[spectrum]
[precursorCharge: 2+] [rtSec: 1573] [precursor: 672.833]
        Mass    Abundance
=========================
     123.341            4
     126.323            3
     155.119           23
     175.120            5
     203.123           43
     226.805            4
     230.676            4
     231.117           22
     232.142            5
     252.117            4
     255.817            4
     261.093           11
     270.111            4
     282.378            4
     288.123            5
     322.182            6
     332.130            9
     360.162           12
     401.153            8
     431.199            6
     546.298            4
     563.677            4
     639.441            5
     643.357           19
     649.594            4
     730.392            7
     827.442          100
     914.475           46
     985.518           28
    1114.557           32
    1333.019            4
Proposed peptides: {"VMEASPSPQSVGR": "99%"}
Mods: none | Explained intensity: 83% | Cleavages seen: 9 of 12 | Source protein: Ras GTPase-activating protein-binding protein 2 (LOC113493164, A0A7E5VES6) | Location: 2-14 | Neutral mass: 1343.651 Da | Order not fixed by the main ion series: V1-M2, Q9-V11
Labelled peaks: 175.120 = y1 | 203.123 = a2 | 231.117 = b2 | 232.142 = y2 | 261.093 = internal-ME | 270.111 = internal-EAS-H2O | 288.123 = internal-EAS | 322.182 = y6^2 | 332.130 = internal-MEA | 360.162 = b3 | 431.199 = b4 | 546.298 = y5 | 643.357 = y6 | 730.392 = y7 | 827.442 = y8 | 914.475 = y9 | 985.518 = y10 | 1114.557 = y11

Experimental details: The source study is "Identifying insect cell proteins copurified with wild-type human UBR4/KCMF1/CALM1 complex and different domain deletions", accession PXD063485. This one is from Trichoplusia ni. Enzymatic digestion was performed using trypsin. Data were collected with HCD fragmentation on Orbitrap Exploris 480.